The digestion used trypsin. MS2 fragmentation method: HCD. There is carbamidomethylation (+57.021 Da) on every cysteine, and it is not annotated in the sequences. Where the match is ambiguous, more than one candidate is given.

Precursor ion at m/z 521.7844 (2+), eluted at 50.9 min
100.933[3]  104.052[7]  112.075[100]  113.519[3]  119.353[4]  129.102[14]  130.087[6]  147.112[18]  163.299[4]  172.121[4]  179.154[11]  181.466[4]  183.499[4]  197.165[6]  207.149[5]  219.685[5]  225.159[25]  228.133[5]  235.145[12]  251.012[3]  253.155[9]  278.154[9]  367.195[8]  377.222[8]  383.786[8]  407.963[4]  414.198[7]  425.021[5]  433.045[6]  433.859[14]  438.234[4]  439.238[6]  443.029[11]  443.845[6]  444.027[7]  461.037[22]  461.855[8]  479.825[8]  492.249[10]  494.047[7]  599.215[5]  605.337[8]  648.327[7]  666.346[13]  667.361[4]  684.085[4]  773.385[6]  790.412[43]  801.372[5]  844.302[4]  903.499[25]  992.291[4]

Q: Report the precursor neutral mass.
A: Evaluating 2 × (m/z − 1.00728) gives 1041.554 Da.

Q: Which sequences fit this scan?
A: [+42.0106]-PLNALDVMK
Chance of being right: 0.99
Next best: none

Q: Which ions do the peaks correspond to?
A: Imm-M 104.052, a1 112.075, y1-H2O 129.102, y1-NH3 130.087, y1 147.112, a2 225.159, internal LN 228.133, b2-H2O 235.145, b2 253.155, y2 278.154, b3 367.195, y3 377.222, internal NALD 414.198, b4 438.234, y4 492.249, y5 605.337, b6 666.346, y7-NH3 773.385, y7 790.412, y8 903.499

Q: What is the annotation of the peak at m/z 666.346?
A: That peak, m/z 666.346, is b6: the first 6 residues (PLNALD), charge 1+.